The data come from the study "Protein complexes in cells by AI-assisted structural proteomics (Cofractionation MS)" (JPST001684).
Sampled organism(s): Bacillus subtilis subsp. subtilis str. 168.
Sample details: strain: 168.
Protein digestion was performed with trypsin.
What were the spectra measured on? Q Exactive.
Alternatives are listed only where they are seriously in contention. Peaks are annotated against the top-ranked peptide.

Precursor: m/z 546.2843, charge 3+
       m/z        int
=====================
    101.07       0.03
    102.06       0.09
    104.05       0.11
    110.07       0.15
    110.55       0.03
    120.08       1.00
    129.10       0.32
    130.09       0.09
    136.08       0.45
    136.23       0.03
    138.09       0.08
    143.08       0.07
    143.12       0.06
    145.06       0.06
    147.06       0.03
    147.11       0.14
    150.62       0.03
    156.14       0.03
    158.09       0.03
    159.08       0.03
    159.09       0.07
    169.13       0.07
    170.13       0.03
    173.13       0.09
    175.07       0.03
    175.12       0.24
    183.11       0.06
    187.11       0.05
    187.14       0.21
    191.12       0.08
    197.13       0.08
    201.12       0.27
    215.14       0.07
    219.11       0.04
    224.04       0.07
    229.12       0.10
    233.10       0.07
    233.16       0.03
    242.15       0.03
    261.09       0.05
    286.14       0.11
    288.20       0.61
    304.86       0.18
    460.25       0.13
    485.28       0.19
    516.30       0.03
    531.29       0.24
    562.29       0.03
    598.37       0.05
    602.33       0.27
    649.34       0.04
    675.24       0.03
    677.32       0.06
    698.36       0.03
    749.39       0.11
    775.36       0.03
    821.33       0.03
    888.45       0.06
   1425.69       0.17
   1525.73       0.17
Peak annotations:
m/z 102.06: Imm-E
m/z 104.05: Imm-M
m/z 120.08: Imm-F
m/z 143.08: AA internal
m/z 158.09: y1-NH3+
m/z 175.12: y1+
m/z 191.12: FA-CO internal
m/z 201.12: VE-CO internal
m/z 219.11: FA internal
m/z 229.12: VE internal
m/z 233.10: a2+
m/z 261.09: b2+
m/z 286.14: VEG internal
m/z 288.20: y2+
m/z 460.25: y4+
m/z 531.29: y5+
m/z 602.33: y6+
m/z 749.39: y7+
m/z 775.36: b7+
m/z 888.45: b8+
Ranked matches:
#1 METKVEGIFAAGDIR	0.99
PTMs: none; Molecular formula: C71H117N19O23S; Precursor error: +1.2 ppm; Bonds covered: 8 of 14